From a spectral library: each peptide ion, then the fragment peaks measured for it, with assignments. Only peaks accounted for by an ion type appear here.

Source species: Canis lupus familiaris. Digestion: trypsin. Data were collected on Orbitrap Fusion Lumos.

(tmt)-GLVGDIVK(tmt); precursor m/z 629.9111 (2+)
230.171|551 tag ion
259.197|38 a1
272.124|21 internal VGD
287.192|254 b1
359.251|17 y1-NH3
372.281|245 a2
376.276|555 y1
385.208|26 internal LVGD
400.276|409 b2
471.350|109 a3
475.345|244 y2
499.345|308 b3
556.367|88 b4
588.430|546 y3
620.905|54 parent-H2O++
671.394|999 b5
703.456|67 y4
756.484|42 a6
760.478|432 y5
784.479|348 b6
855.553|37 a7
859.546|251 y6
883.546|298 b7
972.628|82 y7
How sure: very high, 99%

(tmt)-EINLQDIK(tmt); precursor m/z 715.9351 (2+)
230.170|999 tag ion
331.217|256 a1
359.213|635 b1
376.276|516 y1
444.301|115 a2
472.296|252 b2
489.360|859 y2
558.344|74 a3
586.340|587 b3
604.386|206 y3
671.428|167 a4
699.423|255 b4
707.422|185 parent-NH3++
732.445|231 y4
827.481|207 b5
845.531|117 y5
942.512|728 b6
959.572|342 y6
1055.596|213 b7
1072.655|245 y7
How sure: very high, 99%